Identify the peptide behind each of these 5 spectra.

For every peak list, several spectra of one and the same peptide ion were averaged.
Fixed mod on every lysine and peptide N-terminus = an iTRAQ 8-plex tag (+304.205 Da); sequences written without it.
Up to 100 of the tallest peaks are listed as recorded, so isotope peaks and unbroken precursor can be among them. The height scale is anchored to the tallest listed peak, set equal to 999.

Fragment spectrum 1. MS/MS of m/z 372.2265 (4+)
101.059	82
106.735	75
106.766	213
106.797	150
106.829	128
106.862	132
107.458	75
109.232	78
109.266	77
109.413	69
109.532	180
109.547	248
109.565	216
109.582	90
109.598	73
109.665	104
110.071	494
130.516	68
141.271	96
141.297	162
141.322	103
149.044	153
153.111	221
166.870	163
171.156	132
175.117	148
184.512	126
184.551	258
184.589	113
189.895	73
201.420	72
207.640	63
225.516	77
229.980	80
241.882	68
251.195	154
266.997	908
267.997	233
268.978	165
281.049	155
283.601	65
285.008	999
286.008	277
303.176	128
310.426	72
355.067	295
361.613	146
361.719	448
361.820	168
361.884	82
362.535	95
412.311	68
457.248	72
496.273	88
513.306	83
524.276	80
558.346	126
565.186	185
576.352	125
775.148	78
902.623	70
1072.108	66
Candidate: GITHLFPIQR (very likely)
Monoisotopic mass: 1484.8770 Da
Intensity explained: 12%
Order not fixed by the main ion series: G1-T3, H4-F6, P7-I8
Assignments:
m/z 110.071: imm H
m/z 175.117: y1
m/z 303.176: y2
m/z 496.273: y4-NH3
m/z 513.306: y4
m/z 558.346: b3-H2O
m/z 576.352: b3

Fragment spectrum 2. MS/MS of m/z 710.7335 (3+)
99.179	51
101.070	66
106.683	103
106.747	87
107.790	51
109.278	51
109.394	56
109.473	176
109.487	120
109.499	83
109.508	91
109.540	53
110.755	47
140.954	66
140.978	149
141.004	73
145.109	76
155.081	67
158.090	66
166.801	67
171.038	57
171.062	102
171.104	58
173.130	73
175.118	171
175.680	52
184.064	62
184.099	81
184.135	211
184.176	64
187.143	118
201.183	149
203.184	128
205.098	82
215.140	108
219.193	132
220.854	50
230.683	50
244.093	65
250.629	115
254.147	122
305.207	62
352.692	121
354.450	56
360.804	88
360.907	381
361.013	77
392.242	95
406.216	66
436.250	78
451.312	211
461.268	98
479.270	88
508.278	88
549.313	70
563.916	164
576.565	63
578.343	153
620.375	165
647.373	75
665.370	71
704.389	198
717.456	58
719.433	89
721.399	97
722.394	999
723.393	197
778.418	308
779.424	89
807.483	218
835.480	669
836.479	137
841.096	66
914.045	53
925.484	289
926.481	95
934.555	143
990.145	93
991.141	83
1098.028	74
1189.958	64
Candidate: SSVSGIVATVFGATGFLGR (near certain)
Monoisotopic mass: 2129.1788 Da
Intensity explained: 45%
Order not fixed by the main ion series: A8-V10, A13-T14, G15-G18
Assignments:
m/z 158.090: y1-NH3
m/z 175.118: y1
m/z 305.207: intact tag
m/z 352.692: y7-NH3++
m/z 392.242: b1
m/z 461.268: b2-H2O
m/z 479.270: b2
m/z 549.313: y5
m/z 578.343: b3
m/z 647.373: b4-H2O
m/z 665.370: b4
m/z 704.389: b5-H2O
m/z 721.399: y7
m/z 722.394: b5
m/z 723.393: b5 M+1
m/z 778.418: y8
m/z 779.424: y8 M+1
m/z 807.483: a6
m/z 835.480: b6
m/z 836.479: b6 M+1
m/z 925.484: y9
m/z 926.481: y9 M+1
m/z 934.555: b7

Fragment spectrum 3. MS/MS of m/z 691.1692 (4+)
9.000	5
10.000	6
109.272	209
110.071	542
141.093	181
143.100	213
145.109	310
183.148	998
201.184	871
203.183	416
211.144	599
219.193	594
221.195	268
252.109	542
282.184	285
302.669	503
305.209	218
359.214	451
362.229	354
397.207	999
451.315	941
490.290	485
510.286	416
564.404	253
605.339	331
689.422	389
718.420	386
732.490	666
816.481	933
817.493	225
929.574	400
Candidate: GQNLVLIPLADLINHNPAIK (very likely)
Monoisotopic mass: 2760.6475 Da
Intensity explained: 48%
Order not fixed by the main ion series: N3-V5, I7-N16, P17-A18
Assignments:
m/z 110.071: imm H
m/z 282.184: PLA internal
m/z 305.209: intact tag
m/z 362.229: b1
m/z 397.207: PLAD internal
m/z 451.315: y1
m/z 490.290: b2
m/z 510.286: PLADL internal
m/z 564.404: y2
m/z 732.490: y4
m/z 816.481: b5
m/z 817.493: b5 M+1
m/z 929.574: b6

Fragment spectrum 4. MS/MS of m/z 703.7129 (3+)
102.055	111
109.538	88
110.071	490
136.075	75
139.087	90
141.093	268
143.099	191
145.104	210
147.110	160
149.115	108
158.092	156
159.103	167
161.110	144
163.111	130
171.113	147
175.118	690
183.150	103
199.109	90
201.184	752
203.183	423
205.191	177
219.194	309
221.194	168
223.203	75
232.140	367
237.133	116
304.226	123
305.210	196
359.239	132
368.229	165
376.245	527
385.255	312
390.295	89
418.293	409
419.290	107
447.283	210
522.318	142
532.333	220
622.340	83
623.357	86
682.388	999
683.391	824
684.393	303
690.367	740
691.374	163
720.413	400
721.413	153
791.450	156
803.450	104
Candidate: AAQDIAN[Deamidated]SELAPTHPIR (near certain)
Monoisotopic mass: 2108.1169 Da
Intensity explained: 39%
Order not fixed by the main ion series: Q3-D4, A6-L10, P15-I16
Assignments:
m/z 102.055: imm E
m/z 110.071: imm H
m/z 158.092: y1-NH3
m/z 175.118: y1
m/z 305.210: intact tag
m/z 368.229: y3-NH3
m/z 376.245: b1
m/z 385.255: y3
m/z 419.290: a2
m/z 447.283: b2
m/z 522.318: y4
m/z 623.357: y5
m/z 690.367: b4
m/z 691.374: b4 M+1
m/z 720.413: y6
m/z 721.413: y6 M+1
m/z 791.450: y7
m/z 803.450: b5

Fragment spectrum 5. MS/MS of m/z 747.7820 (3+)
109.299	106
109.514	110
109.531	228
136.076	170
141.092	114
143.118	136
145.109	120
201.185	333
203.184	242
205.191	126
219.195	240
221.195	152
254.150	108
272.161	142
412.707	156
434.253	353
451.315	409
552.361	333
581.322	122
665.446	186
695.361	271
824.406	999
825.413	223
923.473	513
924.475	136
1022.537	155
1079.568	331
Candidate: EFNEVVGITGLILTK (near certain)
Monoisotopic mass: 2240.3241 Da
Intensity explained: 66%
Order not fixed by the main ion series: I8-I12
Assignments:
m/z 254.150: GIT-H2O internal
m/z 272.161: GIT internal
m/z 434.253: b1
m/z 451.315: y1
m/z 552.361: y2
m/z 581.322: b2
m/z 665.446: y3
m/z 695.361: b3
m/z 824.406: b4
m/z 825.413: b4 M+1
m/z 923.473: b5
m/z 924.475: b5 M+1
m/z 1022.537: b6
m/z 1079.568: b7

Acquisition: organism=Arabidopsis thaliana. Tandem mass spectra were obtained by HCD.